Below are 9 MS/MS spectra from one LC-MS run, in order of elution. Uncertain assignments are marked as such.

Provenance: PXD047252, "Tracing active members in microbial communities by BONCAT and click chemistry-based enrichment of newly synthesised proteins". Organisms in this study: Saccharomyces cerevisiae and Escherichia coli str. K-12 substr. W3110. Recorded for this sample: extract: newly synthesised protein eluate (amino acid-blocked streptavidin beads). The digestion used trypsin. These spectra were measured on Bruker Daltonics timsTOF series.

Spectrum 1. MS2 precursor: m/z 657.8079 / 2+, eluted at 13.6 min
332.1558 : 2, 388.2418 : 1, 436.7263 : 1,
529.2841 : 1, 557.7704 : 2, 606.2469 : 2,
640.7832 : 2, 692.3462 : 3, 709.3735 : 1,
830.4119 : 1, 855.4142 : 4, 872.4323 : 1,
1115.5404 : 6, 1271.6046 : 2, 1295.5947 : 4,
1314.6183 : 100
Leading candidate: AENQYYGTGRR
Confidence: fairly confident, 90%
Fragment assignments:
* 388.2418 = y3
* 709.3735 = y6
* 872.4323 = y7
* 436.7263 = y7²⁺
* 557.7704 = y9²⁺
* 606.2469 = b5
* 529.2841 = y5-NH3
* 692.3462 = y6-NH3
* 855.4142 = y7-NH3
* 1314.6183 = parent

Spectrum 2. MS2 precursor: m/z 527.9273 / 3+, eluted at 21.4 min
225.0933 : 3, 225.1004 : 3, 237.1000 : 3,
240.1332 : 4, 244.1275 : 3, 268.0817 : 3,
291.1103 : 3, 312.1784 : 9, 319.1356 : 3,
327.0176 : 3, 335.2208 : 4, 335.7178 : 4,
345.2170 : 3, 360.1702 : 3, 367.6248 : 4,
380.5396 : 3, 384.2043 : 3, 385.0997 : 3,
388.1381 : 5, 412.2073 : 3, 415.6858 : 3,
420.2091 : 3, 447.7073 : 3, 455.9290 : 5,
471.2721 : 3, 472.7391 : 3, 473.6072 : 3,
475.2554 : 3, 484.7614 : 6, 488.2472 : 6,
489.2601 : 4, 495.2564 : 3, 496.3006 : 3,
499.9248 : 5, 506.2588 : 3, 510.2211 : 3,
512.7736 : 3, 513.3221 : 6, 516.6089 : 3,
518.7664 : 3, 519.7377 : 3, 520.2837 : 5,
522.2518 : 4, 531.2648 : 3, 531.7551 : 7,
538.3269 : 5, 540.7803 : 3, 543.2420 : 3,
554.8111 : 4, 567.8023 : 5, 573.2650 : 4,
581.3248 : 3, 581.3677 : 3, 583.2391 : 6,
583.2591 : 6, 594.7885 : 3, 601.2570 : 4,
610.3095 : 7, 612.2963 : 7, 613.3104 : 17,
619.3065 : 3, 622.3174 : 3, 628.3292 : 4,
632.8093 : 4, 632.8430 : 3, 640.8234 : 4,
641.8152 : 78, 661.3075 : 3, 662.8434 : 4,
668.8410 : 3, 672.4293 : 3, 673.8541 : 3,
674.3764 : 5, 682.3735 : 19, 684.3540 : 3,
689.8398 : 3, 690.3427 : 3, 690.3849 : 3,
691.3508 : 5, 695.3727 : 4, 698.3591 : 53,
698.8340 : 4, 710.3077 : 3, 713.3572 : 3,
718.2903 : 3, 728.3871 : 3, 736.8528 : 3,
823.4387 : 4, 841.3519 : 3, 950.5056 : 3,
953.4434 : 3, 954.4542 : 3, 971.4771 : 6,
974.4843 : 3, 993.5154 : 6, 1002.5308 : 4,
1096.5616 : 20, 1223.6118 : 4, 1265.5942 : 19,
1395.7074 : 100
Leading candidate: GEIGEEERWAIHR
Confidence: confident, 99%
Fragment assignments:
* 312.1784 = y2
* 496.3006 = y4
* 682.3735 = y5
* 1096.5616 = y8
* 613.3104 = y9²⁺
* 641.8152 = y10²⁺
* 1395.7074 = y11
* 698.3591 = y11²⁺
* 950.5056 = y7-NH3
* 475.2554 = y7-H2O²⁺
* 1265.5942 = y10-NH3
* 632.8093 = y10-H2O²⁺
* 689.8398 = y11-NH3²⁺
* 522.2518 = parent-NH3³⁺
* 690.3427 = y11-NH3²⁺ iso1

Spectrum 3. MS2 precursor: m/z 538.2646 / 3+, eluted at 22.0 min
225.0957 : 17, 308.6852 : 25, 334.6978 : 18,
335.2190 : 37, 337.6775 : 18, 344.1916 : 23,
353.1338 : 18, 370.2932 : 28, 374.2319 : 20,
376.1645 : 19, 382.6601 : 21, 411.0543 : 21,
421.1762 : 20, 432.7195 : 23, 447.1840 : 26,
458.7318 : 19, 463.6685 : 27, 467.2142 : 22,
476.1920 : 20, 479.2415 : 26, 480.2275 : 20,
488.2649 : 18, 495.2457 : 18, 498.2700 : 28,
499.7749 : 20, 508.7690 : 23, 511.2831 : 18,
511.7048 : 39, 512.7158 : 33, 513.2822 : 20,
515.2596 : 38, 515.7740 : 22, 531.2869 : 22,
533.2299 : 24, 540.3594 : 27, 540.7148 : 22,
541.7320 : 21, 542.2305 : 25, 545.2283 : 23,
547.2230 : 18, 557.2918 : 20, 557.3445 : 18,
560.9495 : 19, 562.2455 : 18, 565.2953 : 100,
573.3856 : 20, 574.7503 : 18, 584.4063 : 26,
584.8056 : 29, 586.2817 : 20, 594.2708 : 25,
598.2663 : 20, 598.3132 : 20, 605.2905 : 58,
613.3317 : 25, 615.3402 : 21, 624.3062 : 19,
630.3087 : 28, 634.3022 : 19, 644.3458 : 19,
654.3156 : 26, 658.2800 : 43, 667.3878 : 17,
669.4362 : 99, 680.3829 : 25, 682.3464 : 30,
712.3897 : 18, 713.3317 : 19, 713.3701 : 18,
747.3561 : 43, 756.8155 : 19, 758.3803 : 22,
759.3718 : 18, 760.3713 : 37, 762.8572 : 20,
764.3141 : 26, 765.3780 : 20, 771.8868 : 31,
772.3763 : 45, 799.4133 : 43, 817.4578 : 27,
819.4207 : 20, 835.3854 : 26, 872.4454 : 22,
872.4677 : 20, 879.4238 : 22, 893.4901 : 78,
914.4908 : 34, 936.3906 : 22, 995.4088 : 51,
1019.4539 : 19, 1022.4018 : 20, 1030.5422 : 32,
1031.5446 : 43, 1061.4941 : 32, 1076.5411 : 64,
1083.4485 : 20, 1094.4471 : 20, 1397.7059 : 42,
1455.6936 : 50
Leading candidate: ASGTEHHGGVC(cam)FLIK
Confidence: fairly confident, 90%
Fragment assignments:
* 680.3829 = y5
* 893.4901 = y8
* 1030.5422 = y9
* 515.7740 = y9²⁺
* 1397.7059 = y12
* 467.2142 = b10²⁺
* 547.2230 = b11²⁺
* 762.8572 = y14-NH3²⁺

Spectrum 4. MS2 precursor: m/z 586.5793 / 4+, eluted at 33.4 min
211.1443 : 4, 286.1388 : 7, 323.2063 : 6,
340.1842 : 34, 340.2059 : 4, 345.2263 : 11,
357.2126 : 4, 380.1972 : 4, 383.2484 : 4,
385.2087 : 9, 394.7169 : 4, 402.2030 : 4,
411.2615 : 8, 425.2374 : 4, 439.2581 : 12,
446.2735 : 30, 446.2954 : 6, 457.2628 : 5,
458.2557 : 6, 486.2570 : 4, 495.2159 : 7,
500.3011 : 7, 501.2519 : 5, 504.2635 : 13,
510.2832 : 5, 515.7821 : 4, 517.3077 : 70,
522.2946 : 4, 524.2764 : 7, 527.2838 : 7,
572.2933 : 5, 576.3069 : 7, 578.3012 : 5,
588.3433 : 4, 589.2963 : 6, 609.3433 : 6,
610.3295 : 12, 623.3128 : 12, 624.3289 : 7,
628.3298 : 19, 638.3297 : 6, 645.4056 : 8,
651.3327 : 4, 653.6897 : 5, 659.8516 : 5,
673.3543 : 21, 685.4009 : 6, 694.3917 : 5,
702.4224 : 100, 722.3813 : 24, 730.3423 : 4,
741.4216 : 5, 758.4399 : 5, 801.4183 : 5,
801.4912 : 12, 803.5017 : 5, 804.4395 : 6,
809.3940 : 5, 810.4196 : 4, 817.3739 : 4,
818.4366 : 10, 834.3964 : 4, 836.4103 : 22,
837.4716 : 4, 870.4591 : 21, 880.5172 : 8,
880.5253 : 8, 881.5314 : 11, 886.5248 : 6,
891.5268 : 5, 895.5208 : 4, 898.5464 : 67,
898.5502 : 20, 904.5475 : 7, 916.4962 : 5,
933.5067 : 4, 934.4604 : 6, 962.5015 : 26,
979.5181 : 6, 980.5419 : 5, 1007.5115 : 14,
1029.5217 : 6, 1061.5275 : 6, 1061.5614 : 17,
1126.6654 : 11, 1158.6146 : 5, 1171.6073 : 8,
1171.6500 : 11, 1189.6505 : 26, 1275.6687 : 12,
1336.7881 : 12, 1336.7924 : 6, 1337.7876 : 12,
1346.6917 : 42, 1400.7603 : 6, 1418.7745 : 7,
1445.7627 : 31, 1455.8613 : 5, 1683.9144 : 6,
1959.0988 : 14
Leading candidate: GLDVKDLEHPIEVPVGKATLGR
Confidence: confident, 99%
Fragment assignments:
* 345.2263 = y3
* 446.2735 = y4
* 517.3077 = y5
* 645.4056 = y6
* 323.2063 = y6²⁺
* 702.4224 = y7
* 801.4912 = y8
* 898.5464 = y9
* 1126.6654 = y11
* 1336.7924 = y13
* 1959.0988 = y18
* 286.1388 = b3
* 385.2087 = b4
* 628.3298 = b6
* 741.4216 = b7
* 870.4591 = b8
* 1007.5115 = b9
* 504.2635 = b9²⁺
* 1346.6917 = b12
* 1445.7627 = b13
* 685.4009 = y7-NH3
* 880.5253 = y9-H2O
* 881.5314 = y9-NH3
* 1455.8613 = y14-H2O
* 610.3295 = b6-H2O
* 357.2126 = a4
* 979.5181 = a9
* 211.1443 = int PI
* 340.1842 = int PIE
* 425.2374 = int EVPV
* 439.2581 = int PIEV
* 486.2570 = int KDLE
* 495.2159 = int DLEH

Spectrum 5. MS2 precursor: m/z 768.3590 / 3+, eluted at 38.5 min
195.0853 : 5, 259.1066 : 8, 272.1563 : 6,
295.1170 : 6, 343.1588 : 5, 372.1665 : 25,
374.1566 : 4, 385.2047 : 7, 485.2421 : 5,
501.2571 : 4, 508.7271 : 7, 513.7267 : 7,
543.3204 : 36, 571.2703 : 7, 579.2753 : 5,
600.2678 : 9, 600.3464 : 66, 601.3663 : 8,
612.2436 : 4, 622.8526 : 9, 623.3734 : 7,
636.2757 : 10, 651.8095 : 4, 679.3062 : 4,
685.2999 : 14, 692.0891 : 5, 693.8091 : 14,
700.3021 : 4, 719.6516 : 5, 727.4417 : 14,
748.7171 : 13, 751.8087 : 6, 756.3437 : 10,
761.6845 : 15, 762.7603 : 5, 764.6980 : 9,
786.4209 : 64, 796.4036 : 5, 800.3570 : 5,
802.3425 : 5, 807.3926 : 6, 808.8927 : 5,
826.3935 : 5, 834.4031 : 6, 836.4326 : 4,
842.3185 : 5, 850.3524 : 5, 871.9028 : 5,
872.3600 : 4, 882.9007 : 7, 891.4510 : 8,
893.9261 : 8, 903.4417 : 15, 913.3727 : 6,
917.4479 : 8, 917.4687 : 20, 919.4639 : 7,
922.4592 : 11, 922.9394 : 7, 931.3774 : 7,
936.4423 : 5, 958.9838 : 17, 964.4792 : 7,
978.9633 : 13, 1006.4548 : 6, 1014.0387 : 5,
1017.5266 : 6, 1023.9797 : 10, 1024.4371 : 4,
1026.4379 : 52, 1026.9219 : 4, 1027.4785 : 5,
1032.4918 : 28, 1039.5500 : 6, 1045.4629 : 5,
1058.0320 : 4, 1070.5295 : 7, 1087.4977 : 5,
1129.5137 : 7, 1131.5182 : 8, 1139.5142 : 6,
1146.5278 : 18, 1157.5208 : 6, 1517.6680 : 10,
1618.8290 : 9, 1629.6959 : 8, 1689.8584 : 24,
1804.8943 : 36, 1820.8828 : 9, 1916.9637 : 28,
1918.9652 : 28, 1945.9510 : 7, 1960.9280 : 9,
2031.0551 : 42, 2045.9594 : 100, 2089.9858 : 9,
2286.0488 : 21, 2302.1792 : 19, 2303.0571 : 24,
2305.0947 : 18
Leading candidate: EQSDEDRALLNDMWGPGLTR
Confidence: confident, 99%
Fragment assignments:
* 543.3204 = y5
* 600.3464 = y6
* 786.4209 = y7
* 917.4687 = y8
* 1032.4918 = y9
* 1146.5278 = y10
* 922.4592 = y16²⁺
* 2045.9594 = y18
* 1087.4977 = y19²⁺
* 931.3774 = b8
* 1157.5208 = b10
* 579.2753 = b10²⁺
* 693.8091 = b12²⁺
* 1517.6680 = b13
* 385.2047 = y7-NH3²⁺
* 1129.5137 = y10-NH3
* 842.3185 = b7-H2O
* 913.3727 = b8-H2O
* 1026.4379 = b9-H2O
* 513.7267 = b9-H2O²⁺
* 1139.5142 = b10-H2O
* 685.2999 = b12-NH3²⁺
* 872.3600 = b15-NH3²⁺
* 2303.0571 = parent
* 343.1588 = int LND

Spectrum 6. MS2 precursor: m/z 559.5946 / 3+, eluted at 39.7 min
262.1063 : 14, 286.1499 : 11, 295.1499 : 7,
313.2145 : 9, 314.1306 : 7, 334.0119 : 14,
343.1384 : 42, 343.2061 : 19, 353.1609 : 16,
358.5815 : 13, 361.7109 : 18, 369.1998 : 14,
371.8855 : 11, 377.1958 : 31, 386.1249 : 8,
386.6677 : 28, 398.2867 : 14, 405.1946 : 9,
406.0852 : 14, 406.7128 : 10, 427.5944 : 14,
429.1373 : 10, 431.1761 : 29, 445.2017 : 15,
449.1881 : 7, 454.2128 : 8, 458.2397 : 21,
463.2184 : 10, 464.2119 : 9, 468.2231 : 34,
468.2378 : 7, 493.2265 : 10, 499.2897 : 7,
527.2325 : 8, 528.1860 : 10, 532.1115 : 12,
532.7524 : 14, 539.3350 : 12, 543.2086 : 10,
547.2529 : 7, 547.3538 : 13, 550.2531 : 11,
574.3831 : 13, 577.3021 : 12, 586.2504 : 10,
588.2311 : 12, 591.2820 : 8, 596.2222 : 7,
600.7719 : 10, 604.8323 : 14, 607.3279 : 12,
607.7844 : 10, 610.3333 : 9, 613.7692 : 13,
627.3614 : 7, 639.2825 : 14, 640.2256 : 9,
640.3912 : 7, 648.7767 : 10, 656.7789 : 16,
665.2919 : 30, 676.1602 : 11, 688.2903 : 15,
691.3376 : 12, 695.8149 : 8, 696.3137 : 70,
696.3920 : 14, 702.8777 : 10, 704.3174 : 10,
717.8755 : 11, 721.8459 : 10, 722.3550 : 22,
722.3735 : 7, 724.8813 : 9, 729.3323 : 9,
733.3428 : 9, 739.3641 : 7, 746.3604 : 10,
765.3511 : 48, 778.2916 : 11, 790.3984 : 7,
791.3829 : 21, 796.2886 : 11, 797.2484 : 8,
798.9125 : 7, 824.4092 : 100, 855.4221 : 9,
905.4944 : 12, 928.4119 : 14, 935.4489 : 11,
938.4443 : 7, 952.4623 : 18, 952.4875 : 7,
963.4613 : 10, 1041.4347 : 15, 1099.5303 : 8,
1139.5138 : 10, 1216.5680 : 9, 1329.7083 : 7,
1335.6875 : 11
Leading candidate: FSIDDFQKGFDAMR
Confidence: confident, 99%
Fragment assignments:
* 377.1958 = y3
* 639.2825 = y5
* 696.3137 = y6
* 824.4092 = y7
* 952.4623 = y8
* 1099.5303 = y9
* 607.7844 = y10²⁺
* 665.2919 = y11²⁺
* 721.8459 = y12²⁺
* 765.3511 = y13²⁺
* 463.2184 = b4
* 935.4489 = y8-NH3
* 468.2231 = y8-NH3²⁺
* 656.7789 = y11-NH3²⁺
* 445.2017 = b4-H2O
* 963.4613 = b8-H2O
* 431.1761 = int SIDD

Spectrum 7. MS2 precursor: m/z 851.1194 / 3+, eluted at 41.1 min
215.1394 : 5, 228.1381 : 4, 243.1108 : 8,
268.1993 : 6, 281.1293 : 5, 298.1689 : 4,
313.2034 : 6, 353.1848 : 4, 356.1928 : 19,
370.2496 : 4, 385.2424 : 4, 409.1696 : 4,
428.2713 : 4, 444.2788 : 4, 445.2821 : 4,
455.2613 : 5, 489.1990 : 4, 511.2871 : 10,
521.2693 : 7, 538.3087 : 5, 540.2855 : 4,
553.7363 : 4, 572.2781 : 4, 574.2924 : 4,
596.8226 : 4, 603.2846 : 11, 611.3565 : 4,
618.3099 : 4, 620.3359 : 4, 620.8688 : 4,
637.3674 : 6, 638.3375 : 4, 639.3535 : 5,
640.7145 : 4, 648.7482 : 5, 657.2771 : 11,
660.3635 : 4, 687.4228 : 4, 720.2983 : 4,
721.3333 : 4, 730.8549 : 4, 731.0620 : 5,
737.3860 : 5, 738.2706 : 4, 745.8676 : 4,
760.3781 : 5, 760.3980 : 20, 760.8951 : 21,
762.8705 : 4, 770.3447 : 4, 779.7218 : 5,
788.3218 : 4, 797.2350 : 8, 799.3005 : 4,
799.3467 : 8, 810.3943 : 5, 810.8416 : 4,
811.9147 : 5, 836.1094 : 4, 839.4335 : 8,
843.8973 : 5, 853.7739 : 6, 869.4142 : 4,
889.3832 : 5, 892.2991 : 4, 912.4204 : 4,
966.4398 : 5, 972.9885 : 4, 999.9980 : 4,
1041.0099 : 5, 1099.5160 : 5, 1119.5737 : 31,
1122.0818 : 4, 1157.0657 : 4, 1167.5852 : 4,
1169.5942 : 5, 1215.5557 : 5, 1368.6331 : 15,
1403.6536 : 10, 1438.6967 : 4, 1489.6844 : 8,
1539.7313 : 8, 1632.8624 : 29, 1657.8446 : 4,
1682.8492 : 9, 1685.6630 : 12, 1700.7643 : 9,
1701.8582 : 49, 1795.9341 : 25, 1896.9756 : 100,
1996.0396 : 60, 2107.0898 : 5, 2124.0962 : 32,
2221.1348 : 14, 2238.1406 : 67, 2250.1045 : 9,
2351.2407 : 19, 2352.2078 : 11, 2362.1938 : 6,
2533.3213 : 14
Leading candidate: TVINQVTYLPIASEVTDVNRYR
Confidence: fairly confident, 90%
Fragment assignments:
* 760.3980 = y13²⁺
* 1632.8624 = y14
* 1795.9341 = y15
* 1896.9756 = y16
* 1996.0396 = y17
* 2124.0962 = y18
* 2238.1406 = y19
* 1119.5737 = y19²⁺
* 2351.2407 = y20
* 2107.0898 = y18-NH3
* 637.3674 = b6-H2O
* 356.1928 = int INQ
* 455.2613 = int VINQ
* 760.8951 = y13²⁺ iso1

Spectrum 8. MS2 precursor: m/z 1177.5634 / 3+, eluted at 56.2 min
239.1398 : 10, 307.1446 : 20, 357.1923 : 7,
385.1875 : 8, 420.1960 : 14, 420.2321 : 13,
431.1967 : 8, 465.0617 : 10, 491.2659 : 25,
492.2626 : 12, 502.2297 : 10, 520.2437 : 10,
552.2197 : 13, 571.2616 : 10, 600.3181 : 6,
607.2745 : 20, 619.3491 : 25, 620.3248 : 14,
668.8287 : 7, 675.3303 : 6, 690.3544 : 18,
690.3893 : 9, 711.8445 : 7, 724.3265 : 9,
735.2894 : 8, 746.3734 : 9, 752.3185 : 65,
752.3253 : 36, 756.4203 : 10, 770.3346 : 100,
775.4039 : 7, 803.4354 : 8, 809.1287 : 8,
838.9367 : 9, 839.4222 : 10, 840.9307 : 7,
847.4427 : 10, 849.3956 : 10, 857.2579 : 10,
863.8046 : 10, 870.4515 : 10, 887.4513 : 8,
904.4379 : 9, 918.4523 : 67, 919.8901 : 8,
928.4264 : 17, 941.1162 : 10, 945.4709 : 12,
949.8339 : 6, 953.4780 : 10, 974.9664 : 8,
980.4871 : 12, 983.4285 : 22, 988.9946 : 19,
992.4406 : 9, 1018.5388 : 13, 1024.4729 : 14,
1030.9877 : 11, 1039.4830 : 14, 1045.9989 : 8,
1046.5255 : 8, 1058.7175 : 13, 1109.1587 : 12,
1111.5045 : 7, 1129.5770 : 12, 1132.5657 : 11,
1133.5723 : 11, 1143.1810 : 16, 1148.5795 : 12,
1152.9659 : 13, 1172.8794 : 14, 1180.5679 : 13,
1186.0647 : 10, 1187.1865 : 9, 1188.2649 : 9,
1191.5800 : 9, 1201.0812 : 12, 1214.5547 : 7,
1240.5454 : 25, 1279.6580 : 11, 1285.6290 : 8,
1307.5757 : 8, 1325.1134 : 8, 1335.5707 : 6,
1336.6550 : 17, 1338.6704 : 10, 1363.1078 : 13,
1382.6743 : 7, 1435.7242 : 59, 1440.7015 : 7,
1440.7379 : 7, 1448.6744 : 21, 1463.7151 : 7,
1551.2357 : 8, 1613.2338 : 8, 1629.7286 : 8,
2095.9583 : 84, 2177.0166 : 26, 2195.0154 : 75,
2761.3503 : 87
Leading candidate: FATEASYPPFESIDANNQIVGFDVDLAQALC(cam)K
Confidence: confident, 99%
Fragment assignments:
* 307.1446 = y2
* 420.2321 = y3
* 491.2659 = y4
* 690.3544 = y6
* 803.4354 = y7
* 1132.5657 = y10
* 1279.6580 = y11
* 1336.6550 = y12
* 668.8287 = y12²⁺
* 1435.7242 = y13
* 838.9367 = y15²⁺
* 1045.9989 = y19²⁺
* 2761.3503 = y25
* 520.2437 = b5
* 607.2745 = b6
* 770.3346 = b7
* 1111.5045 = b10
* 1240.5454 = b11
* 2095.9583 = b19
* 2195.0154 = b20
* 887.4513 = y16-NH3²⁺
* 431.1967 = b4-H2O
* 502.2297 = b5-H2O
* 752.3253 = b7-H2O
* 2177.0166 = b20-H2O
* 1133.5723 = y10 iso1

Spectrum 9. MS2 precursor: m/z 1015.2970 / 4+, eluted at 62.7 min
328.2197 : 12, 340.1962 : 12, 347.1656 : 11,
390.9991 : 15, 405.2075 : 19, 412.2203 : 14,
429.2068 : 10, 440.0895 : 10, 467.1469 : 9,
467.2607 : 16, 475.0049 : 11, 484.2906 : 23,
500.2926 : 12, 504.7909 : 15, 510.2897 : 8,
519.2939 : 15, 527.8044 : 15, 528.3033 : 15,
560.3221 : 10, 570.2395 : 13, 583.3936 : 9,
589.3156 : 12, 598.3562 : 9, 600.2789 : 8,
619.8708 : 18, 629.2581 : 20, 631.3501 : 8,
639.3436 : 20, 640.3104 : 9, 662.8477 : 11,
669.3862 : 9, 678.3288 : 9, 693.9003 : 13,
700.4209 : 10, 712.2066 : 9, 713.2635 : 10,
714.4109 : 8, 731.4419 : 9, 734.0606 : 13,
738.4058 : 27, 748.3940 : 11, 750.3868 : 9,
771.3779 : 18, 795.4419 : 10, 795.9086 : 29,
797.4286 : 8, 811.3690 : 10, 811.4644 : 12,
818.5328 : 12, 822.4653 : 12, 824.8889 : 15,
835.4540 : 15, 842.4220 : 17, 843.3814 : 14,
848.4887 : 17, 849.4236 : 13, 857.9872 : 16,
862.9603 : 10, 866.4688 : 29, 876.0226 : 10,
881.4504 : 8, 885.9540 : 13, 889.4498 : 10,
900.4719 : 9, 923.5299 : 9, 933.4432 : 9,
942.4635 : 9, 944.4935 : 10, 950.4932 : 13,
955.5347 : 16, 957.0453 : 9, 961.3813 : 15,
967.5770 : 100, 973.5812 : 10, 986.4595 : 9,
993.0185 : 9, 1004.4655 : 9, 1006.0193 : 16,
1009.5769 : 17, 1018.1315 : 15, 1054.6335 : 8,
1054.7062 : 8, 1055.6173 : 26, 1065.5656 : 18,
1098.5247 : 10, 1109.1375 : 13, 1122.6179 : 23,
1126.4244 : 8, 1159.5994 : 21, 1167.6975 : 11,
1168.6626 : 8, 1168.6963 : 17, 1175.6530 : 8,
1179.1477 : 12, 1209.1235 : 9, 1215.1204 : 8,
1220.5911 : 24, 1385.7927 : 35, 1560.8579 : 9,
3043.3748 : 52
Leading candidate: EVPEAIVGAGTVLNPQQLAEVTEAGAQFAISPGLTEPLLK
Confidence: tentative, 60%
Other candidates: something unlisted, tentative, 40%
Fragment assignments:
* 700.4209 = y6
* 967.5770 = y9
* 484.2906 = y9²⁺
* 1054.6335 = y10
* 527.8044 = y10²⁺
* 1167.6975 = y11
* 619.8708 = y12²⁺
* 1385.7927 = y13
* 639.3436 = b6
* 738.4058 = b7
* 866.4688 = b9
* 519.2939 = y10-NH3²⁺
* 467.2607 = int PQQL
* 510.2897 = int PEAIV
* 528.3033 = y10²⁺ iso1